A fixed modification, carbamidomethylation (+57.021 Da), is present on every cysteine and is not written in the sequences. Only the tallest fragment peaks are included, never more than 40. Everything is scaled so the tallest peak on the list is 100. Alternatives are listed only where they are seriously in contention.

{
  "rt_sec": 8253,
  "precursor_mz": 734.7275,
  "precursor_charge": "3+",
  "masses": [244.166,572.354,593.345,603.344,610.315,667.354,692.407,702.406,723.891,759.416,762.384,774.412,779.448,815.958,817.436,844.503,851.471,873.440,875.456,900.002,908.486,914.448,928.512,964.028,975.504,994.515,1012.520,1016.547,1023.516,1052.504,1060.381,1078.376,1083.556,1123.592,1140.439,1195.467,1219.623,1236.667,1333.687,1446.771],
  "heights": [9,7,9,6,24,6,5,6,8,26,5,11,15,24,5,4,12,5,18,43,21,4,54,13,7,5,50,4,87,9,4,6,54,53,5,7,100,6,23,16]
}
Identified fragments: y5 = 572.354; y7 +SD = 774.412; y8 +T = 875.456; y9 +H = 1012.520; y10 +A = 1083.556; y12 +LH = 1333.687; y12++ = 667.354; y13 +L = 1446.771; y13++ = 723.891; y14++ +A = 759.416; y15++ +L = 815.958; y16++ +A = 851.471; y17++ +P = 900.002; y18++ +G = 928.512; y19++ +A = 964.028; y9-H2O = 994.515
Peptide: SSTAGPALALLHAHTSDVNALR - very high
Mods: none
Molecular formula: C94H156N30O31
Error: +2.4 ppm
Matched intensity: 48%
Protein: WD domain, G-beta repeat-containing protein (BN1205_095880, B6K8P5)
Protein's organism: Toxoplasma gondii
Measured neutral mass: 2201.161 Da
Likely co-fragmented peptide: FTPVDESVTFIGR/2 at m/z 734.38, with y5 = 593.345; y6 = 692.407; y7 = 779.448; y8 = 908.486; y9 = 1023.516

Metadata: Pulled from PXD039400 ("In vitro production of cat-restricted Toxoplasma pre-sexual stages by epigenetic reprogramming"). Species in the dataset: Homo sapiens and Toxoplasma gondii RH. The proteins underwent trypsin digestion. Source instrument: Q Exactive HF.